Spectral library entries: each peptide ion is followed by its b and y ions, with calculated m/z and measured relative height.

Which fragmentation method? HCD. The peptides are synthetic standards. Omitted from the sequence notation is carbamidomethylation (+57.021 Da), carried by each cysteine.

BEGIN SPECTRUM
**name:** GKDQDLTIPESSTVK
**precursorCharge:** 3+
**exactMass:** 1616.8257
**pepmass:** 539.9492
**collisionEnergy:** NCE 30
m/e;Intensity;ion
147.113;582;y1
186.124;295;b2
301.151;110;b3
347.229;128;y3
374.198;7817;y7++
379.688;421;b7++
429.209;96;b4
430.740;88;y8++
434.261;121;y4
521.293;1183;y5
544.236;681;b5
650.336;1086;y6
657.320;722;b6
747.388;10000;y7
758.368;2996;b7
860.472;333;y8
871.452;963;b8
961.520;107;y9
END SPECTRUM

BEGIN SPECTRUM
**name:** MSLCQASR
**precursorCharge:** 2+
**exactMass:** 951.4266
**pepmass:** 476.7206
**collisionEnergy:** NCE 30
m/e;Intensity;ion
175.119;929;y1
219.080;2427;b2
262.151;982;y2
311.142;1335;y5++
332.164;312;b3
333.188;1682;y3
367.684;828;y6++
411.200;282;y7++
461.247;3975;y4
492.194;94;b4
621.277;10000;y5
734.361;6152;y6
821.393;9458;y7
END SPECTRUM

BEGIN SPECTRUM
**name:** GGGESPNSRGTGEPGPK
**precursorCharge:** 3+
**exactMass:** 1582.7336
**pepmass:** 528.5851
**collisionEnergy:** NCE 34
m/e;Intensity;ion
115.050;1100;b2
147.113;83;y1
172.072;771;b3
199.624;18;y4++
244.166;892;y2
301.114;405;b4
301.187;320;y3
388.146;222;b5
398.240;3916;y4
449.741;88;y9++
493.257;343;y10++
527.282;47;y5
550.278;864;y11++
584.304;210;y6
598.805;8740;y12++
642.321;10000;y13++
685.352;60;y7
706.842;1241;y14++
735.353;2018;y15++
742.373;220;y8
763.863;55;y16++
985.506;23;y10
1099.549;34;y11
1196.602;38;y12
END SPECTRUM

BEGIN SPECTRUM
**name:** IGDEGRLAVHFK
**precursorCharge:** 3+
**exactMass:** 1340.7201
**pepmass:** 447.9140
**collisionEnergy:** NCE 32
m/e;Intensity;ion
147.113;1102;y1
171.113;464;b2
286.140;163;b3
294.181;3059;y2
431.240;925;y3
456.251;46;b9++
464.280;822;y8++
524.780;34;b10++
528.801;2590;y9++
530.309;198;y4
586.315;1186;y10++
601.346;173;y5
614.825;10000;y11++
628.305;82;b6
714.430;196;y6
741.389;457;b7
812.426;40;b8
911.495;334;b9
END SPECTRUM

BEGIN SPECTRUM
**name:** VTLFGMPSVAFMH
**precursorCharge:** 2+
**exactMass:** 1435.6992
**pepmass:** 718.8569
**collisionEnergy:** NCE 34
m/e;Intensity;ion
156.077;10000;y1
201.123;2998;b2
287.117;2561;y2
434.186;2274;y3
505.223;1960;y4
691.323;580;y6
788.376;8281;y7
919.416;718;y8
976.438;2866;y9
1123.506;1698;y10
END SPECTRUM

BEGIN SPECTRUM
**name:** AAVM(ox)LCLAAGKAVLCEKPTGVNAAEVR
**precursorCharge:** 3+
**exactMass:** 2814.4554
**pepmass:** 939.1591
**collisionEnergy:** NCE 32
m/e;Intensity;ion
143.081;429;b2
175.119;1310;y1
242.150;2759;b3
274.187;1630;y2
389.185;2522;b4
474.267;756;y4
502.269;853;b5
507.272;703;y10++
571.320;774;y11++
659.347;814;y6
662.300;445;b6
715.856;291;y13++
772.398;646;y14++
775.384;430;b7
815.437;882;y8
821.933;318;y15++
846.421;495;b8
857.451;436;y16++
916.485;1035;y9
917.458;678;b9
950.009;914;y18++
950.496;2319;b18++
985.528;1456;y19++
1013.537;10000;y10
1021.047;1960;y20++
1077.589;983;y21++
1141.632;1364;y11
1157.604;1602;y22++
1270.675;680;y12
1271.645;396;b25++
1272.680;417;b13
1287.664;399;y24++
1430.706;1005;y13
1543.790;699;y14
1545.795;557;b15
END SPECTRUM

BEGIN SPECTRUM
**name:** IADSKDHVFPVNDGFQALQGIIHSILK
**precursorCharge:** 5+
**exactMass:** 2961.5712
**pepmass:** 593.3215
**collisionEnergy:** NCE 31
m/e;Intensity;ion
147.113;2219;y1
185.128;4509;b2
260.197;1942;y2
300.155;873;b3
336.878;86;y9+++
338.507;197;b9+++
355.732;818;y6++
370.857;1165;b10+++
373.281;504;y3
374.573;620;y10+++
384.188;361;b7++
387.187;344;b4
398.252;98;y11+++
403.880;117;b11+++
433.722;1453;b8++
440.784;3408;y8++
440.938;648;y12+++
441.895;1024;b12+++
460.313;2441;y4
480.237;2908;b13+++
489.961;691;y13+++
499.244;1274;b14+++
504.814;3381;y9++
507.256;3682;b9++
548.267;113;b15+++
555.783;2233;b10++
561.356;5488;y10++
590.953;101;b16+++
596.874;10000;y11++
597.372;9541;y5
605.317;4651;b11++
614.632;118;b17+++
650.698;245;y18+++
660.904;5303;y12++
662.338;2517;b12++
710.456;3296;y6
719.852;1267;b13++
734.438;1182;y13++
748.362;9497;b14++
762.948;547;y14++
767.368;543;b7
820.462;484;y15++
821.897;1649;b15++
823.540;711;y7
866.437;1019;b8
877.483;424;y16++
880.561;4729;y8
885.926;712;b16++
921.444;331;b17++
1008.620;1669;y9
1013.505;2125;b9
1110.558;196;b10
1121.704;654;y10
1192.741;374;y11
1209.626;259;b11
END SPECTRUM

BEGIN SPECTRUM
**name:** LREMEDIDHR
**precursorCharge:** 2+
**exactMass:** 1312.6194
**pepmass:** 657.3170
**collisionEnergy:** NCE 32
m/e;Intensity;ion
175.119;1857;y1
270.192;199;b2
312.178;10000;y2
540.289;735;y4
570.261;87;b9++
655.316;165;y5
659.318;221;b5
774.345;1936;b6
784.358;145;y6
887.429;96;b7
915.399;222;y7
1002.456;6665;b8
1044.442;318;y8
1139.515;344;b9
END SPECTRUM

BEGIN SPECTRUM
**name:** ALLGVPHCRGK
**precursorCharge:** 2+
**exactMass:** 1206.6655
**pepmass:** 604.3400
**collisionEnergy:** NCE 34
m/e;Intensity;ion
147.113;2634;y1
185.128;1277;b2
355.234;1553;b4
377.693;2260;y6++
512.279;430;y9++
520.266;512;y4
657.325;552;y5
754.378;10000;y6
910.468;2468;y8
1023.552;1094;y9
END SPECTRUM

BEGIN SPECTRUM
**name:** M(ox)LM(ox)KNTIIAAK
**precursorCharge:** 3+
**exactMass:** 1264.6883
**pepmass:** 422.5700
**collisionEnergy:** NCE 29
m/e;Intensity;ion
147.113;2563;y1
201.639;450;y4++
218.150;3628;y2
261.127;659;b2
289.187;4082;y3
325.654;229;b5++
376.177;1355;b6++
402.271;10000;y4
408.162;423;b3
429.774;286;y8++
432.720;116;b7++
503.292;678;y9++
515.355;1769;y5
536.257;312;b4
559.834;408;y10++
616.403;1026;y6
650.300;661;b5
730.446;481;y7
751.348;2274;b6
858.541;174;y8
864.432;313;b7
END SPECTRUM